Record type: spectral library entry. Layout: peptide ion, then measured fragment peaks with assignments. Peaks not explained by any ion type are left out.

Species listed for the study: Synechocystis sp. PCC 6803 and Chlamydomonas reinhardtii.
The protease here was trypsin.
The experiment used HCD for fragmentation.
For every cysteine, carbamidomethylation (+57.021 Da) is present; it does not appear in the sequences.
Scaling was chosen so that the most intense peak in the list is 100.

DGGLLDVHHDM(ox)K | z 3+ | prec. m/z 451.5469
505.739 / 100.0% y8^2+,
173.055 / 63.3% b2,
294.148 / 53.0% y2,
546.232 / 51.8% y4,
129.102 / 51.7% y1-18,
449.197 / 41.0% y7^2+,
230.077 / 39.5% b3,
342.152 / 35.6% y5^2+,
145.061 / 35.5% a2,
230.149 / 26.6% y2-64,
147.112 / 26.6% y1,
683.294 / 23.6% y5,
482.235 / 23.0% y4-64
Match confidence: 0.99

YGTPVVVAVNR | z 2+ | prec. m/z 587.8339
657.403 / 100.0% y6,
853.522 / 75.7% y8,
558.334 / 51.4% y5,
756.469 / 44.9% y7,
169.133 / 38.5% int. PV-28,
197.128 / 29.0% int. PV,
459.266 / 26.4% y4,
221.092 / 24.1% b2,
468.784 / 23.0% y9-18^2+,
175.118 / 12.5% y1,
296.198 / 12.3% int. PVV,
136.076 / 10.9% immonium Y
Match confidence: 0.99

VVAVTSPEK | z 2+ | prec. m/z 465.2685
731.392 / 100.0% y7,
171.149 / 93.5% a2,
373.207 / 38.9% y3,
199.144 / 32.8% b2,
561.285 / 20.2% y5,
830.459 / 13.9% y8
Match confidence: 0.99

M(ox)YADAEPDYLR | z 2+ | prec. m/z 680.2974
663.347 / 100.0% y5,
283.111 / 71.9% a2,
1049.484 / 70.9% y9,
978.448 / 61.3% y8,
311.105 / 56.1% b2,
863.426 / 50.9% y7,
175.118 / 48.7% y1,
451.263 / 26.5% y3,
382.142 / 24.1% b3
Match confidence: 0.99